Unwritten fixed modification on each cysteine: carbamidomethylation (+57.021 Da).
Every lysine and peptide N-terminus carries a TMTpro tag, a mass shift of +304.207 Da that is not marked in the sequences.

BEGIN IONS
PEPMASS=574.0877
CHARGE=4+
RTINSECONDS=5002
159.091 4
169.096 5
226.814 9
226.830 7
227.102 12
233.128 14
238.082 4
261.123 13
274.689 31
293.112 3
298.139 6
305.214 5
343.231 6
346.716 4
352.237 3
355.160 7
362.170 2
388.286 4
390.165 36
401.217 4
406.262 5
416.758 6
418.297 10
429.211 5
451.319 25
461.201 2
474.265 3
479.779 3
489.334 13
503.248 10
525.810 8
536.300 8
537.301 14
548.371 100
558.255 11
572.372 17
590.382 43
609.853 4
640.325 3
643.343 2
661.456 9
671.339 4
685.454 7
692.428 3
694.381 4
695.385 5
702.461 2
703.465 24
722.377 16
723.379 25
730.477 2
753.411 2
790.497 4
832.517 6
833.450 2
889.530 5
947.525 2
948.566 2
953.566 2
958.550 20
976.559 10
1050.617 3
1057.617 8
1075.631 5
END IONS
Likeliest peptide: LATIEGSVPAPYELPK - very strong
Chemical formula: C94[13C]14H175N19[15N]4O30
Calculated mass: 2292.3226 Da
Error: -0.4 ppm
Bond coverage: 13 of 15
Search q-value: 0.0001
From protein: Putative oligopeptide transport system ATP-binding protein (appD, Q6ML33)
Residues: 270-285
Observed mass: 2292.322 Da
Stretches of unproven order: E5-G6, P9-A10
Interpreted peaks: 548.371 y2; 590.382 b3; 390.165 internal-PYE; 274.689 y2++; 451.319 y1; 703.465 b4; 958.550 b7-H2O; 572.372 b3-H2O; 233.128 internal-PY-CO; 261.123 internal-PY; 489.334 b2; 558.255 internal-PAPYE; 976.559 b7; 418.297 b1; 503.248 internal-PYEL; 661.456 y3; 525.810 y6++; 1057.617 b8-H2O; 685.454 b4-H2O; 169.096 internal-PA; 1075.631 b8; 305.214 intact tag; 889.530 b6; 429.211 internal-PAPY; 790.497 y4; 671.339 internal-PAPYEL; 609.853 y8++; 293.112 internal-YE; 1050.617 y6; 461.201 internal-APYE; 953.566 y5; 948.566 a7

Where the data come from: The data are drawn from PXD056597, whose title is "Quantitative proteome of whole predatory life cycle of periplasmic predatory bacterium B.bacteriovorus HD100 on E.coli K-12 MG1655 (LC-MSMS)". Taxon: Bdellovibrio bacteriovorus HD100. Recorded for this sample: strain: HD100 and K-12 MG1655; material: cell pellet; genotype: wild type; medium: Ca/HEPES buffer. Protease: trypsin. Instrument = Orbitrap Fusion Lumos.